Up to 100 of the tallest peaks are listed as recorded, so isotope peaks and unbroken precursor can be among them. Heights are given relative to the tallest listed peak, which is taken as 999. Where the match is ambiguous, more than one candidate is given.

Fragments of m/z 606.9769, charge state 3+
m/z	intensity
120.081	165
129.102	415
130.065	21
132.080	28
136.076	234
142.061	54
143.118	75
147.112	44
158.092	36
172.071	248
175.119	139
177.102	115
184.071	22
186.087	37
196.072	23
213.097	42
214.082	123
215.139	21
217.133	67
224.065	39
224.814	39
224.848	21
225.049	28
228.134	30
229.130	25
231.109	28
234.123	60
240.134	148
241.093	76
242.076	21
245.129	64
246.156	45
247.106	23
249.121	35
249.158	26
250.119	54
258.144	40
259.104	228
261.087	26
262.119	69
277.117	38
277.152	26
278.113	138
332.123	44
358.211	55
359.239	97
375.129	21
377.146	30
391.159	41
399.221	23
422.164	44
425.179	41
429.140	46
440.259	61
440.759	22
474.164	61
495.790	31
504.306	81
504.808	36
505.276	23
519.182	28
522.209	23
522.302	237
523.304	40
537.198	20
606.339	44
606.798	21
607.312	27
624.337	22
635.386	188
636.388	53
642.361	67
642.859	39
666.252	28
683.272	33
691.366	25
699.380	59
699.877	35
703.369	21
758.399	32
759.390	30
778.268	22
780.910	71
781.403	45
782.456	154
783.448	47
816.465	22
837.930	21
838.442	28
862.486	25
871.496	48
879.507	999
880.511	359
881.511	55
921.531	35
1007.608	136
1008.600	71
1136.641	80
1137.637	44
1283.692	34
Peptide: [Carbamidomethyl]-SNYNFEKPFLYLAR, 0.85; or another sequence or form, 0.15
Mods: carbamidomethylation on the N-terminus
Chemical formula: C86H123N21O23
Calculated monoisotopic mass: 1817.9101 Da
Bond coverage: 13 of 13
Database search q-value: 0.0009
Order not shown by the fragments: none
Peaks accounted for: 175.119 is y(1), 246.156 is y(2), 359.239 is y(3), 522.302 is y(4), 635.386 is y(5), 782.456 is y(6), 879.507 is y(7), 440.259 is y(7)++, 1007.608 is y(8), 504.306 is y(8)++, 1136.641 is y(9), 1283.692 is y(10), 642.361 is y(10)++, 699.380 is y(11)++, 780.910 is y(12)++, 837.930 is y(13)++, 259.104 is b(2), 422.164 is b(3), 683.272 is b(5), 158.092 is y(1)-NH3, 229.130 is y(2)-NH3, 505.276 is y(4)-NH3, 862.486 is y(7)-NH3, 495.790 is y(8)-NH3++, 241.093 is b(2)-H2O, 242.076 is b(2)-NH3, 519.182 is b(4)-NH3, 666.252 is b(5)-NH3, 231.109 is a(2), 217.133 is int PF-CO, 234.123 is int NF-CO, 240.134 is int EK-H2O, 245.129 is int PF, 249.121 is int FE-CO, 249.158 is int LY-CO, 250.119 is int NY-CO, 258.144 is int EK, 262.119 is int NF, 277.117 is int FE, 277.152 is int LY, 278.113 is int NY, 358.211 is int PFL, 391.159 is int NFE, 425.179 is int YNF, 120.081 is immonium F, 136.076 is immonium Y, 440.759 is y(7)++ iso1, 504.808 is y(8)++ iso1, 523.304 is y(4) iso1, 636.388 is y(5) iso1, 642.859 is y(10)++ iso1, 699.877 is y(11)++ iso1, 880.511 is y(7) iso1, 881.511 is y(7) iso2, 1137.637 is y(9) iso1

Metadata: This one is from Arabidopsis thaliana. The study looks for proteins that interact with QQS during Arabidopsis pollen development. Anther proteins from wild type and from plants overexpressing tagged QQS (35S:QQS-Flag or 35S:QQS-GFP) at flower stages 12-15 were immunoprecipitated with anti-Flag or GFP-Trap beads and analysed by mass spectrometry. Recorded for this sample: material: anthers; time: flower stage 12-15; extract: immunoprecipitate. For digestion, trypsin was used. Fragmentation: HCD; instrument: LTQ.